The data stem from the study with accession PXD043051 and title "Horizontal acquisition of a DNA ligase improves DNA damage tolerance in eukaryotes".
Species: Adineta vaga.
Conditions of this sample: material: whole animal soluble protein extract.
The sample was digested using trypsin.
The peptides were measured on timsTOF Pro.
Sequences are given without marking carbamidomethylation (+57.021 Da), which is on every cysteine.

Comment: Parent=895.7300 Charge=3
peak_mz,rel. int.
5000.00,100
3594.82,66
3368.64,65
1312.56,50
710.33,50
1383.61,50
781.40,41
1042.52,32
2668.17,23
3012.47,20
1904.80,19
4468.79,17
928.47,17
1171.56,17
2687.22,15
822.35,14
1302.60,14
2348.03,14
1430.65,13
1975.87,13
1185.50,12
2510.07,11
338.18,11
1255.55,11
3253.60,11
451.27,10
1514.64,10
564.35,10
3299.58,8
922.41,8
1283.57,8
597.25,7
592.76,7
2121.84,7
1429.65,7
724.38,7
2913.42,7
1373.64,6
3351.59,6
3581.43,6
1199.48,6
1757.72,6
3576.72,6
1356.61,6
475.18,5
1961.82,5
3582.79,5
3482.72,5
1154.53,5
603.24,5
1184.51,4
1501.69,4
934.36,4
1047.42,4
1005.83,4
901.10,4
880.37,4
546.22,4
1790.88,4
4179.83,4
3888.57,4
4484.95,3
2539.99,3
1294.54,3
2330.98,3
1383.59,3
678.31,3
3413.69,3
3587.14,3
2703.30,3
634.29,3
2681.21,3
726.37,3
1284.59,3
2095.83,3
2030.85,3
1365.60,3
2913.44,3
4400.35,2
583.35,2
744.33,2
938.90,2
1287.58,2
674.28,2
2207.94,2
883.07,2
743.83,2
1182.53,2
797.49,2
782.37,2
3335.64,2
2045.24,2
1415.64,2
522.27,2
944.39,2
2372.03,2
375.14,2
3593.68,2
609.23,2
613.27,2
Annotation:
338.18 y2+ +YR
451.27 y3+ +L
564.35 y4+ +I
724.38 y5+ +C
781.40 y6+ +G
928.47 y7+ +F
1042.52 y8+ +N
1171.56 y9+ +E
1302.60 y10+ +M
1373.64 y11+ +A
1430.65 y12+ +G
1501.69 y13+ +A
1975.87 y17+
597.25 b5+
710.33 b6+ +I
922.41 b8+ +PD
1184.51 b10+ +FD
592.76 b10++
1255.55 b11+ +A
1312.56 b12+ +G
1383.61 b13+ +A
1514.64 b14+ +M
822.35 b15++ +E
1757.72 b16+ +N
1904.80 b17+ +F
1961.82 b18+ +G
2121.84 b19+ +C
2348.03 b21+ +IL
1154.53 y9-NH3+
1284.59 y10-H2O+
1356.61 y11-NH3+
1294.54 b12-H2O+
1365.60 b13-H2O+
944.39 b17-NH3++
2330.98 b21-NH3+
375.14 int. MEN
475.18 int. PDFD
546.22 int. PDFDA
603.24 int. PDFDAG
Interpretation: CDHIAIPDFDAGAMENFGCILYR, probability 0.90
Mods: only the fixed ones | Neutral mass: 2684.168 Da | Residues the ladder does not order: C1-A5, P7-D8, F9-D10, Y22-R23